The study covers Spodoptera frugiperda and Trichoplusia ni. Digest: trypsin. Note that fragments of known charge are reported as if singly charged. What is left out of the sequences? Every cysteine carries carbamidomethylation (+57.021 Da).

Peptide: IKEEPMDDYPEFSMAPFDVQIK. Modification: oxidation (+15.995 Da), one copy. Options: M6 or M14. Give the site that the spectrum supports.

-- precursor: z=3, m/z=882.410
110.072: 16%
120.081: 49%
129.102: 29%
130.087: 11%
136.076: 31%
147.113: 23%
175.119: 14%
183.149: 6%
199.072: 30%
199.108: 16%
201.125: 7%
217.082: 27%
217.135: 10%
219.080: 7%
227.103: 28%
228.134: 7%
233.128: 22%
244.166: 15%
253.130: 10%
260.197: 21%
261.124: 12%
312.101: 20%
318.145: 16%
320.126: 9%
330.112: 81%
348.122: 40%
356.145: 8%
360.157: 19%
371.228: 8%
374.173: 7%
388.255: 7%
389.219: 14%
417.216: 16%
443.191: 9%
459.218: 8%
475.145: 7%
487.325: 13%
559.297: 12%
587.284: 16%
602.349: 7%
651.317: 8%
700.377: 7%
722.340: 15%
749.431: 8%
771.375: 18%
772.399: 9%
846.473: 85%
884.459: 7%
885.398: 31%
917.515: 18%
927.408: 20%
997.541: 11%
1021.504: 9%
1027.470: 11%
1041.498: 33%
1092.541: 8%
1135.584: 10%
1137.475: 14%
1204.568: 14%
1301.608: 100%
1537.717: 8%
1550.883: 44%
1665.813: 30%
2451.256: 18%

It sits on M6: IKEEPM(+15.99)DDYPEFSMAPFDVQIK. The observation of y10 at 1135.584 and b9 at 1137.475 is consistent with M6 and inconsistent with M14.

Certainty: 99%
Matched peaks: {"y7": 846.473, "immonium F": 120.081, "y15-NH3++": 885.398, "immonium Y": 136.076, "y1-H2O": 129.102, "y1": 147.113, "y2": 260.197, "internal PFD": 360.157, "y8": 917.515, "internal PFDVQ": 587.284, "y4++": 244.166, "b9": 1137.475, "y4": 487.325, "y10-H2O++": 559.297, "y1-NH3": 130.087, "y10": 1135.584, "internal EEP": 356.145, "b3": 371.228, "y5": 602.349, "y3": 388.255, "internal PEF": 374.173}